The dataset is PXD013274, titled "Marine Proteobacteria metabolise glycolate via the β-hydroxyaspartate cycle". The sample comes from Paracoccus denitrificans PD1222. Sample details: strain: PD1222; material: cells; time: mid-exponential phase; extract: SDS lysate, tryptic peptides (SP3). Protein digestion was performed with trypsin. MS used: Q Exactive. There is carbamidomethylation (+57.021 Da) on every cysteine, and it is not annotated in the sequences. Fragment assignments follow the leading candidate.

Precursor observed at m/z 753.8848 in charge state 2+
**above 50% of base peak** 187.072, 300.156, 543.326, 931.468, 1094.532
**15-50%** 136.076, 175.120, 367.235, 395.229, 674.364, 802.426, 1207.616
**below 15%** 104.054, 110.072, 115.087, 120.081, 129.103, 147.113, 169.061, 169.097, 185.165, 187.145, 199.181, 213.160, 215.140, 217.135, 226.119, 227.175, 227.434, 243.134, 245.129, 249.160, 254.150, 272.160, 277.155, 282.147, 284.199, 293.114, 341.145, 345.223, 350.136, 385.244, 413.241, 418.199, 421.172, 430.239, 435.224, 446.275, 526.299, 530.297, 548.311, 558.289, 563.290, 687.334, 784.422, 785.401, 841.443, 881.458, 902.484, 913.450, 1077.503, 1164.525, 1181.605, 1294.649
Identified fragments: 1094.532 (y(9)) | 931.468 (y(8)) | 300.156 (b(3)) | 543.326 (y(5)) | 187.072 (b(2)) | 802.426 (y(7)) | 674.364 (y(6)) | 136.076 (imm Y) | 1207.616 (y(10)) | 175.120 (y(1)) | 395.229 (b(4)-H2O) | 272.160 (a(3)) | 282.147 (b(3)-H2O) | 277.155 (LY internal) | 249.160 (LY-CO internal) | 293.114 (YE internal) | 785.401 (y(7)-NH3) | 385.244 (a(4)) | 421.172 (YEQ internal) | 199.181 (LL-CO internal) | 526.299 (y(5)-NH3) | 284.199 (GLL internal) | 913.450 (y(8)-H2O) | 345.223 (y(3)) | 1077.503 (y(9)-NH3) | 169.061 (b(2)-H2O) | 413.241 (b(4)) | 784.422 (y(7)-H2O) | 558.289 (b(5)-H2O) | 227.175 (LL internal) | 446.275 (y(4)) | 687.334 (b(6)-H2O) | 104.054 (imm M)
Best match: EGLLYEQMPTGLR
Estimated confidence: 99%
Lower-ranked matches: nothing close
Modified residues: none | Formula: C66H107N17O21S | Monoisotopic mass: 1505.7548 Da | Error: +0.2 ppm | Bond coverage: 10 of 12 | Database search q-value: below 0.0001 | Measured neutral mass: 1505.755 Da | Stretches of unproven order: E1-G2, G11-L12